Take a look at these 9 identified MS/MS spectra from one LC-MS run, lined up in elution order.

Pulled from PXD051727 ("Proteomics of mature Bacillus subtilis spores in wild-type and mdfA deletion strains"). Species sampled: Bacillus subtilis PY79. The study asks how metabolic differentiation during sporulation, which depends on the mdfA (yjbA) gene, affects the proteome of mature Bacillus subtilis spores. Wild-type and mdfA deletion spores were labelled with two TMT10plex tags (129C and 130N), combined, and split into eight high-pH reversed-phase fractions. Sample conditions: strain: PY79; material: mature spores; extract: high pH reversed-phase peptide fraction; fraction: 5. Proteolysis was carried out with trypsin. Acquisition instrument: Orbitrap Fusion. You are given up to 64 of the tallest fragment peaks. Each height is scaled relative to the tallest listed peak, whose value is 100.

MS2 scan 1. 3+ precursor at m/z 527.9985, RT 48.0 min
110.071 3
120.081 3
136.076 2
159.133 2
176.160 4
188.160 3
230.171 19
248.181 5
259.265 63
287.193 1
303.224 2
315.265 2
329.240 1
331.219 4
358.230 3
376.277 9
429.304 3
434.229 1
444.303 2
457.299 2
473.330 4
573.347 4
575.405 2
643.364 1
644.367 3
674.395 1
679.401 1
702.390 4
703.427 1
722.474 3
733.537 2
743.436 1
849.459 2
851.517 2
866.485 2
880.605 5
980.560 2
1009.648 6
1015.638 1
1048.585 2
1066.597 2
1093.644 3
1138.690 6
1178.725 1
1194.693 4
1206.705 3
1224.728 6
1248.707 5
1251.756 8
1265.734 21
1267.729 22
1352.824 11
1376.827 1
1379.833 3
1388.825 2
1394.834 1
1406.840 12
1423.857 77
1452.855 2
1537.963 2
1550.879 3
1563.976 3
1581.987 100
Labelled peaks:
120.081  imm(F)
230.171  whole tag
303.224  a1+
331.219  b1+
376.277  y1+
444.303  b2+
573.347  b3+
674.395  a4+
702.390  b4+
733.537  y2+
849.459  b5+
880.605  y3+
1009.648  y4+
1138.690  y5+
1581.987  p+
Sequence: [+229.1629]-TLEEFK[+229.1629]K[+229.1629], 90%
Monoisotopic mass: 1580.9746 Da; Precursor mass error: -0.6 ppm; Protein match: Uncharacterized N-acetyltransferase YlbP (ylbP, O34468)

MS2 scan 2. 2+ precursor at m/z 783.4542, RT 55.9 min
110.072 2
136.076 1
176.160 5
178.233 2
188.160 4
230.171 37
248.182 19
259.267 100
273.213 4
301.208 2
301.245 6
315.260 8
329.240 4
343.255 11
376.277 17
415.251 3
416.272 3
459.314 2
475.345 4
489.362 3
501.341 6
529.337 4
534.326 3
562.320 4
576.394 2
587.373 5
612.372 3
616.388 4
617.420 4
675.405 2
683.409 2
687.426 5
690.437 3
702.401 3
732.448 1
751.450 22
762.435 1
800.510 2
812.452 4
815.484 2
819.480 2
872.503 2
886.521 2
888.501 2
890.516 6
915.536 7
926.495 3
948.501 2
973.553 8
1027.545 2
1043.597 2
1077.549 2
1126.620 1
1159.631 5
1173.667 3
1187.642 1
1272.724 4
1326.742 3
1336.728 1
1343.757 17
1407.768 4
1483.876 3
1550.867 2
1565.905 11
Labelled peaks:
230.171  whole tag
301.245  a1+
329.240  b1+
376.277  y1+
416.272  b2+
459.314  y2-CH4SO+
587.373  y3-CH4SO+
616.388  b4+
687.426  b5+
702.401  y4-CH4SO+
751.450  p-CH4SO++
800.510  b6+
815.484  y5-CH4SO+
886.521  y6-CH4SO+
915.536  b7+
973.553  y7-CH4SO+
1043.597  b8+
1173.667  y9-CH4SO+
1565.905  p+
Sequence: [+229.1629]-VSLSAIDQM[+15.9949]K[+229.1629], 90%
Monoisotopic mass: 1564.8900 Da; Precursor mass error: +2.4 ppm; Protein match: Ribonuclease HIII (rnhC, P94541)
Probable second peptide in the scan: [+229.1629]-ANFISADQIK[+229.1629], charge 2, m/z 782.96; its peaks: b2+ 415.251, y2+ 489.362, b3+ 562.320, y3+ 617.420, b4+ 675.405, y4+ 732.448, b5+ 762.435, y6+ 890.516, b7+ 948.501

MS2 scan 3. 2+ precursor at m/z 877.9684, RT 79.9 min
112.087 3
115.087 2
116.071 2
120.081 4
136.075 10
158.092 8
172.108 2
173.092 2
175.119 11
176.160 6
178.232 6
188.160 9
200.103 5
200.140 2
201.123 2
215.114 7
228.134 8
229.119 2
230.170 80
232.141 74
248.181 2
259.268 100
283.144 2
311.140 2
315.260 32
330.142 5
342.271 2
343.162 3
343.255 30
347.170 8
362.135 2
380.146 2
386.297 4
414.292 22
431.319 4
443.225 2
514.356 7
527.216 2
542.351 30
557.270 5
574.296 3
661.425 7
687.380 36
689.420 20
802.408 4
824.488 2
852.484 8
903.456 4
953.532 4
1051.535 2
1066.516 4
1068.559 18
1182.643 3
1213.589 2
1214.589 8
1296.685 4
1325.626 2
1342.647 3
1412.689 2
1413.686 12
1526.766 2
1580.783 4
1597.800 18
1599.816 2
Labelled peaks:
112.087  imm(R-NH3)
120.081  imm(F)
136.075  imm(Y)
158.092  y1-NH3+
172.108  int(AQ-CO)
175.119  y1+
200.103  int(AQ)
200.140  int(LN-CO)
201.123  int(DL-CO)
215.114  y2-NH3+
228.134  int(LN)
229.119  int(DL)
230.170  whole tag
232.141  y2+
283.144  int(FY-CO)
311.140  int(FY)
315.260  a1+
330.142  y3-NH3+
343.162  int(DLN)
343.255  b1+
347.170  y3+
362.135  int(YTD-H2O)
380.146  int(YTD)
386.297  a2+
414.292  b2+
443.225  y4-NH3+
514.356  a3+
527.216  int(FYTD)
542.351  b3+
557.270  y5-NH3+
574.296  y5+
661.425  a4+
687.380  y6+
689.420  b4+
802.408  y7+
824.488  a5+
852.484  b5+
903.456  y8+
953.532  b6+
1051.535  b7-NH3+
1066.516  y9+
1068.559  b7+
1213.589  y10+
1412.689  y12+
Sequence: [+229.1629]-IAQFYTDLNIDGR, 99%
Monoisotopic mass: 1753.9202 Da; Precursor mass error: +1.2 ppm; Protein match: DNA-directed RNA polymerase subunit delta (rpoE, P12464)

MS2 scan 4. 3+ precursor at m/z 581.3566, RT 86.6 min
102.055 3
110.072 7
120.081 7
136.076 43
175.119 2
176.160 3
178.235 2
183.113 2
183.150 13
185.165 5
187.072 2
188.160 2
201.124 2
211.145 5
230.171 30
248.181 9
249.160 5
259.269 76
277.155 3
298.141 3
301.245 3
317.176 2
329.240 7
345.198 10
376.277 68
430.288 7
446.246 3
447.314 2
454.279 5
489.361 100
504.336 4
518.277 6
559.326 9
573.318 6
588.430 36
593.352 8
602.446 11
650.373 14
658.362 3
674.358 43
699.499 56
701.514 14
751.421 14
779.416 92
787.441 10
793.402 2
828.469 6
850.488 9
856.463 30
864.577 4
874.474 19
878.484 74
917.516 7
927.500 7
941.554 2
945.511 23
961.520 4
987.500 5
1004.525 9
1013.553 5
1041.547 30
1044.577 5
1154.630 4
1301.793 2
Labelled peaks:
102.055  imm(E)
136.076  imm(Y)
187.072  int(GE)
230.171  whole tag
249.160  int(YL-CO)
277.155  int(YL)
301.245  a1+
329.240  b1+
376.277  y1+
430.288  b2+
489.361  y2+
588.430  y3+
593.352  b3+
650.373  b4+
701.514  y4+
751.421  a5+
779.416  b5+
850.488  a6+
864.577  y5+
878.484  b6+
1013.553  a7+
1041.547  b7+
1154.630  b8+
Sequence: [+229.1629]-VTYGEVYLVLK[+229.1629], 99%
Monoisotopic mass: 1741.0432 Da; Precursor mass error: +2.8 ppm; Protein match: Uncharacterized protein YfkD (yfkD, O34579)
Probable second peptide in the scan: [+229.1629]-EALDLGLVSIGAK[+229.1629], charge 3, m/z 582.03; its peaks: y2+ 447.314, y3+ 504.336, b4+ 658.362, b6+ 828.469, b7+ 941.554

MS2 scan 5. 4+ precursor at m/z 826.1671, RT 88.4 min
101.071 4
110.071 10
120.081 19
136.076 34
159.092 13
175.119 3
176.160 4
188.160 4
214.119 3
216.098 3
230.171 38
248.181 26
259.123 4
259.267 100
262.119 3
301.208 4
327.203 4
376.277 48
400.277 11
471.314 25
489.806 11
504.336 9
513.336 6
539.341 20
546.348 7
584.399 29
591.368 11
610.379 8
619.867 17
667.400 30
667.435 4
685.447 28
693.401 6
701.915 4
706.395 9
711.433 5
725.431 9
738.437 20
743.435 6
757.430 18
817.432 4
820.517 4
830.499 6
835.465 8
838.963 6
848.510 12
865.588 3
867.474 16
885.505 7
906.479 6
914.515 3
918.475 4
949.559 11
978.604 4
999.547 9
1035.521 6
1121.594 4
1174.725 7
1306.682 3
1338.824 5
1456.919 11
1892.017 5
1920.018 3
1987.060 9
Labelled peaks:
101.071  imm(Q)
120.081  imm(F)
136.076  imm(Y)
216.098  int(SQ)
230.171  whole tag
262.119  int(NF)
301.208  b1+
376.277  y1+
400.277  b2+
471.314  b3+
539.341  y2+
584.399  b4+
610.379  y3+
667.400  y4+
667.435  b5-H2O+
685.447  b5+
738.437  y5+
820.517  a6+
830.499  b6-H2O+
848.510  b6+
885.505  y6+
949.559  b7+
999.547  y7+
1306.682  b12+
Sequence: [+229.1629]-AVAITYTGDGGASQGDFYEGINFAGAYK[+229.1629], 99%
Monoisotopic mass: 3300.6345 Da; Precursor mass error: +1.5 ppm; Protein match: Pyruvate dehydrogenase E1 component subunit alpha (pdhA, P21881)
Probable second peptide in the scan: [+229.1629]-K[+229.1629]LYDLM[+15.9949]FQYGWYSVEAEDSQK[+229.1629], charge 4, m/z 826.67; its peaks: y2+ 504.336, y3+ 591.368, y4+ 706.395, y6+ 906.479, b4+ 978.604, y7+ 1035.521, b11+ 1920.018

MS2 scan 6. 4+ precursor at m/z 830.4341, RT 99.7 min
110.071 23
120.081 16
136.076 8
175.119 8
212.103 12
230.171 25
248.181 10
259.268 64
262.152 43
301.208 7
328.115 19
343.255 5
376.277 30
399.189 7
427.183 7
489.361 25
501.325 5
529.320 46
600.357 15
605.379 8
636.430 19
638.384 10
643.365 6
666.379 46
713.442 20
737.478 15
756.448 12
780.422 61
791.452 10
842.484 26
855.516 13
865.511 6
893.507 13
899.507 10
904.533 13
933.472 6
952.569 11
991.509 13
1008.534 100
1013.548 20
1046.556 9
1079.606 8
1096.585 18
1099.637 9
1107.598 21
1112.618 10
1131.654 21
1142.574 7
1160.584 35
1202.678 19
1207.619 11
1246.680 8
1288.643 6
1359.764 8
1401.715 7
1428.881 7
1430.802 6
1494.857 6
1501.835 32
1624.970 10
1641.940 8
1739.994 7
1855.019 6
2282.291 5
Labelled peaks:
120.081  imm(F)
136.076  imm(Y)
230.171  whole tag
328.115  int(PDD)
343.255  b1+
376.277  y1+
427.183  int(PDDV)
489.361  y2+
600.357  b3+
636.430  y3+
713.442  b4+
737.478  y4+
842.484  b5+
899.507  b6+
952.569  y6+
1013.548  b7+
1096.585  b8-CH4SO+
1099.637  y7+
1142.574  b8-H2O+
1160.584  b8+
1288.643  b9+
1401.715  b10+
Sequence: [+229.1629]-LQELEGNM[+15.9949]QIAASYPDDVFSQTFLK[+229.1629], 90%
Monoisotopic mass: 3317.6895 Da; Precursor mass error: +5.3 ppm; Protein match: Spore coat protein S (cotS, P46914)

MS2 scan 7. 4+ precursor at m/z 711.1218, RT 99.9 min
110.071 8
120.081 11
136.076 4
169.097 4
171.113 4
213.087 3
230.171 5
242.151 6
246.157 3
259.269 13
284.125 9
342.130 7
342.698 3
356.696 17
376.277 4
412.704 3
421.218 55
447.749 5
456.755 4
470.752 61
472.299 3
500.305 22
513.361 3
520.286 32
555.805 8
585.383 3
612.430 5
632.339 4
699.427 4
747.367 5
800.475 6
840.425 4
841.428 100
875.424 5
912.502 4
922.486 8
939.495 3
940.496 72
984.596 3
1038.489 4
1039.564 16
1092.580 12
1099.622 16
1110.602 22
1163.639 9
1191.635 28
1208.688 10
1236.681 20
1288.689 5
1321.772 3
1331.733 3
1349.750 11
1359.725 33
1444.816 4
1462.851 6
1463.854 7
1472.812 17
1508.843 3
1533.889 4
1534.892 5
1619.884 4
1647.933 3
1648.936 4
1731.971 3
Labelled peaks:
120.081  imm(F)
136.076  imm(Y)
230.171  whole tag
246.157  y2+
632.339  y6+
747.367  y7+
875.424  y8+
939.495  y18++
1038.489  y9+
1163.639  a9+
1191.635  b9+
1288.689  b10+
1331.733  a11+
1359.725  b11+
1444.816  a12+
1472.812  b12+
1619.884  b13+
Sequence: [+229.1629]-RTYEQGAGVPALFAIYQDVTGEAR, 99%
Monoisotopic mass: 2840.4660 Da; Precursor mass error: -2.8 ppm; Protein match: Ketol-acid reductoisomerase (NADP(+)) (ilvC, P37253)

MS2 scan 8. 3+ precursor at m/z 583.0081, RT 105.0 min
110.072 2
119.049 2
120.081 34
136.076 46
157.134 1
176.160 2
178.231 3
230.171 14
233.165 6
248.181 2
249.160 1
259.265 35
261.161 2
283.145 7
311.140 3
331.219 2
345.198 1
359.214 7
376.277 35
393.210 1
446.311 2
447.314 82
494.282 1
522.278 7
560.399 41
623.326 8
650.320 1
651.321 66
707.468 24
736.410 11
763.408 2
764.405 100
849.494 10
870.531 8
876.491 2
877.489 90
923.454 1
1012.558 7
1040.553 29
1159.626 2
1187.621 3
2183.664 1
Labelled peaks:
120.081  imm(F)
136.076  imm(Y)
230.171  whole tag
233.165  int(FL-CO)
261.161  int(FL)
283.145  int(YF-CO)
311.140  int(YF)
331.219  a1+
359.214  b1+
376.277  y1+
447.314  y2+
494.282  a2+
522.278  b2+
560.399  y3+
623.326  a3+
651.321  b3+
707.468  y4+
736.410  a4+
764.405  b4+
849.494  a5+
870.531  y5+
877.489  b5+
1012.558  a6+
1040.553  b6+
1159.626  a7+
1187.621  b7+
Sequence: [+229.1629]-EYELLYFLAK[+229.1629], 99%
Monoisotopic mass: 1746.0010 Da; Precursor mass error: +0.9 ppm; Protein match: Transcriptional regulatory protein ResD (resD, P35163)

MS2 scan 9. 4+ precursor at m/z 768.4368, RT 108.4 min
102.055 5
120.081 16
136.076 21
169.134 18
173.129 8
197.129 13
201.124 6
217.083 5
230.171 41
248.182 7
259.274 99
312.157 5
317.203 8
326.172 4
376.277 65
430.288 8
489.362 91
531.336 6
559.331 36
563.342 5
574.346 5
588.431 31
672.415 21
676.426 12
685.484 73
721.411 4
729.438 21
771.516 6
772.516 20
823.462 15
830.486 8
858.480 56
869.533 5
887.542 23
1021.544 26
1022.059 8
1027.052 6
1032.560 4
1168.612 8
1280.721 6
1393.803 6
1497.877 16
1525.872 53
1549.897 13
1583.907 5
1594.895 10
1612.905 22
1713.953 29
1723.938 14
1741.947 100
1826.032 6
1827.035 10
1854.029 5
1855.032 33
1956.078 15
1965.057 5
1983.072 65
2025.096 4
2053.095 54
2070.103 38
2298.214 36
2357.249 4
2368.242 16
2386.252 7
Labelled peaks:
102.055  imm(E)
120.081  imm(F)
136.076  imm(Y)
169.134  int(PV-CO)
173.129  int(SI-CO)
197.129  int(PV)
201.124  int(SI)
217.083  int(SE)
230.171  whole tag
317.203  b1+
376.277  y1+
430.288  b2+
489.362  y2+
531.336  a3+
559.331  b3+
574.346  int(K[+229.1629]SE)
588.431  y3+
672.415  b4+
685.484  y4+
721.411  y11-NH3++
729.438  b5+
772.516  y5+
830.486  a6+
858.480  b6+
869.533  y6-H2O+
887.542  y6+
1021.544  b7+
1027.052  b14-H2O++
1168.612  b8+
1497.877  a9+
1525.872  b9+
1594.895  b10-H2O+
1612.905  b10+
1713.953  a11+
1723.938  b11-H2O+
1741.947  b11+
1827.035  a12+
1855.032  b12+
2053.095  b14-H2O+
2368.242  b17-H2O+
2386.252  b17+
Sequence: [+229.1629]-SLELGEYFK[+229.1629]SELESIDSPVIK[+229.1629], 99%
Monoisotopic mass: 3069.7094 Da; Precursor mass error: +2.8 ppm; Protein match: Ornithine aminotransferase (rocD, P38021)